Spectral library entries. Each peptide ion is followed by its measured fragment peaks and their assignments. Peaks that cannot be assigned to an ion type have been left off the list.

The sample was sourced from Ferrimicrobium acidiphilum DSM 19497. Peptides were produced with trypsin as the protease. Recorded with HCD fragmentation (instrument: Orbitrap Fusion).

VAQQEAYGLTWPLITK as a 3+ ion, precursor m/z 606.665
159.091	29	imm. W
171.113	7	b2
211.143	6	internal-PL
248.161	12	y2
260.140	8	internal-TW-CO
288.134	11	internal-TW
299.173	6	b3
361.246	9	y3
556.273	5	b5
571.383	100	y5
627.312	18	b6
751.900	5	y13-NH3++
757.464	57	y6
790.371	8	b7
829.382	7	b8-H2O
830.371	8	b8-NH3
847.397	37	b8
858.512	65	y7
960.483	8	b9
971.591	7	y8
1028.615	15	y9
1043.521	10	b10-H2O
Confidence in the match: 99%

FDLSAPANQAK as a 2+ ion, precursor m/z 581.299
120.081	23	imm. F
129.102	3	y1-H2O
141.103	6	internal-AP-CO
147.113	3	y1
169.097	5	internal-AP
201.123	5	y2-NH3
229.118	6	internal-DL
235.108	12	a2
263.103	33	b2
314.674	5	y6++
376.186	7	b3
411.202	7	internal-PANQ
445.211	6	b4-H2O
460.253	7	y4
482.236	6	internal-PANQA
531.292	4	y5
534.251	5	b5
611.322	6	y6-NH3
628.344	100	y6
699.380	31	y7
786.415	58	y8
899.498	26	y9
1014.530	6	y10
Confidence in the match: 99%

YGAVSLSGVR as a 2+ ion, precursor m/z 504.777
136.075	42	imm. Y
143.118	6	internal-AV-CO
171.112	3	internal-AV
175.119	5	y1
193.097	7	a2
221.092	52	b2
228.135	1	internal-GAV
240.134	2	internal-AVS-H2O
258.146	1	internal-AVS
292.129	49	b3
331.209	5	y3
363.203	9	a4
391.198	2	b4
401.213	2	y4-NH3
418.241	17	y4
495.774	1	prec-H2O++
496.266	2	prec-NH3++
531.326	20	y5
600.348	3	y6-H2O
601.337	2	y6-NH3
618.358	100	y6
699.415	1	y7-H2O
717.426	41	y7
788.462	26	y8
827.476	1	y9-H2O
845.485	50	y9
Confidence in the match: 99%

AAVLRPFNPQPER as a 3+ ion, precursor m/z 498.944
143.081	13	b2
175.118	8	y1
226.118	11	internal-PQ
242.150	9	b3
305.154	3	y5-NH3++
313.666	33	y5++
359.171	2	internal-PFN
369.260	4	internal-VLR
383.201	2	y3-H2O
384.188	4	y3-NH3
401.214	70	y3
435.253	5	b8++
483.777	4	b9++
511.336	6	b5
512.245	2	y4-NH3
529.274	7	y4
562.287	3	y9-NH3++
570.799	14	y9++
618.827	8	y10-NH3++
626.325	33	y5
627.339	68	y10++
668.362	12	y11-NH3++
676.876	100	y11++
703.875	3	y12-NH3++
704.372	3	y12-NH3++ isotope
712.395	25	y12++
740.370	2	y6
755.454	8	b7
841.505	4	a8
869.499	52	b8
984.491	8	y8
Confidence in the match: 99%